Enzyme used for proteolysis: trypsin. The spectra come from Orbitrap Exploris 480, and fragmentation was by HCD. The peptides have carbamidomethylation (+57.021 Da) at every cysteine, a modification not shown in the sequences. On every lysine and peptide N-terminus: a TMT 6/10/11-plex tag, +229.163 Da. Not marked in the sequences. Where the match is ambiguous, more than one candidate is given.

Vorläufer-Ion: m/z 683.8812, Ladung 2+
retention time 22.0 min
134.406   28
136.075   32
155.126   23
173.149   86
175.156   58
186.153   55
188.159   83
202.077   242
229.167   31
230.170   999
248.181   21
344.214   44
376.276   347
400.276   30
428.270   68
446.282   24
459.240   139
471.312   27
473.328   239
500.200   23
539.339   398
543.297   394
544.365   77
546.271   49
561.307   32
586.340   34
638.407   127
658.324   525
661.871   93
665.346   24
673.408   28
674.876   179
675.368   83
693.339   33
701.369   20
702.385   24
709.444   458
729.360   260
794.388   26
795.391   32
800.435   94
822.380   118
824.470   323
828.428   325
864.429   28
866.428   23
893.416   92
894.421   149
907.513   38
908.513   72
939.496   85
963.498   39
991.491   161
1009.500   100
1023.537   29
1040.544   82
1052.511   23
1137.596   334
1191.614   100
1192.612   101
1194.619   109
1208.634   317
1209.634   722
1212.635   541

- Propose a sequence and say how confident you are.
  PTDDAVYK 0.99

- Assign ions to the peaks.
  {"376.276": "y1", "539.339": "y2", "638.407": "y3", "709.444": "y4", "824.470": "y5", "939.496": "y6", "1040.544": "y7", "428.270": "b2", "543.297": "b3", "658.324": "b4", "729.360": "b5", "828.428": "b6", "991.491": "b7", "400.276": "a2", "701.369": "a5", "800.435": "a6", "963.498": "a7", "674.876": "p-H2O^2+", "675.368": "p-NH3^2+", "136.075": "imm(Y)", "230.170": "tag ion"}

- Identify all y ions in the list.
  y1, y2, y3, y4, y5, y6 and y7.

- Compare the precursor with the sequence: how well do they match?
  Theoretical m/z = 683.8846, thus error = -4.9 ppm.

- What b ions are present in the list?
  b2, b3, b4, b5, b6 and b7.